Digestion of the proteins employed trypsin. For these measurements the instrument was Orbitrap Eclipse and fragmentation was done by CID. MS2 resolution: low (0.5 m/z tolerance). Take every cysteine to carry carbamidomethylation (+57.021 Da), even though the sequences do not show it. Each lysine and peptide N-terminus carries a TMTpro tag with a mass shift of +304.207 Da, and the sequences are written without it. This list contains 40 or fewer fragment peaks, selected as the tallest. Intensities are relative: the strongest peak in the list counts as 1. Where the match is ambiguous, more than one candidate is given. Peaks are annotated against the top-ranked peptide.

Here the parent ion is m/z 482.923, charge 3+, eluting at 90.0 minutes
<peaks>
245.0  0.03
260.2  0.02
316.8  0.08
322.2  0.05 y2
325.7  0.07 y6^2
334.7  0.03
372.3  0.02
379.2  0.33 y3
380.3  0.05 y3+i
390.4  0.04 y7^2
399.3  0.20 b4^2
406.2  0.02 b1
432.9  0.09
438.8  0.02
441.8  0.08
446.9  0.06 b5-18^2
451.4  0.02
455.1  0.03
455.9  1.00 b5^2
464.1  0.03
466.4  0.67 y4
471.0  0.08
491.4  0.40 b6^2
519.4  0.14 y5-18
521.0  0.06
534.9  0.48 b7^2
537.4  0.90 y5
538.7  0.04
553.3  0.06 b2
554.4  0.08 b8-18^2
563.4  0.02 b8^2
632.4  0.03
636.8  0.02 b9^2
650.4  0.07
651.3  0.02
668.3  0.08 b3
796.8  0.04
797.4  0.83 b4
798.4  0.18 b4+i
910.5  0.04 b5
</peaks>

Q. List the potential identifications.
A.
  TFDEIASGFR - very strong, 99%

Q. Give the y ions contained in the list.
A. y2, y3, y4, y5, y6 and y7.

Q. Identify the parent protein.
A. Solute carrier family 2, facilitated glucose transporter member 1 (Slc2a1, P17809), residues 459 to 468.

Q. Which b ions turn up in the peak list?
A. b1, b2, b3, b4, b5, b6, b7, b8 and b9.